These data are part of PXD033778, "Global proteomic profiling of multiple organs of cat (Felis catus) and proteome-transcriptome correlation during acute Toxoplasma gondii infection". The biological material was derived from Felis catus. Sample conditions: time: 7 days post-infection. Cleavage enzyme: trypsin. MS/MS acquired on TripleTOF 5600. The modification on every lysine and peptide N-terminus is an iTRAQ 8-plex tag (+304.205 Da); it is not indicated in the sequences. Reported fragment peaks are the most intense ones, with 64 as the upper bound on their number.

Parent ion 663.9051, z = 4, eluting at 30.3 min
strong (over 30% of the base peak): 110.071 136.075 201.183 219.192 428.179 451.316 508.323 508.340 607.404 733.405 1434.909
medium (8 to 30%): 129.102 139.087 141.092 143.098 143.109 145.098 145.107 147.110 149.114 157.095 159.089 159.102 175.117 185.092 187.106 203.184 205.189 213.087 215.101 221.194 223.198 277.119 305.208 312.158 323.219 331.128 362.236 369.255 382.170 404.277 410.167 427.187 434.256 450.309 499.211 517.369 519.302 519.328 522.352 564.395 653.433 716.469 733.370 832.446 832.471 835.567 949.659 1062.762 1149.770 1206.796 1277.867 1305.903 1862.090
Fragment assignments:
ion	m/z
y1 +K	451.32
y2 +G	508.34
y3 +V	607.40
b1^2+ +K	369.26
b3 +VL	949.66
b4 +L	1062.76
b5 +S	1149.77
b6 +G	1206.80
b7^2+ +V	653.43
b8 +E	1434.91
b13	1862.09
PSGADA internal	499.21
Call: KVLLSGVEPSGADALVGK
Confidence: confident, 99%
PTMs: only the fixed ones
Formula: C98[13C]21H206N29[15N]3O34
Precursor mass error: -2.9 ppm
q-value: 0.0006
Species: Felis catus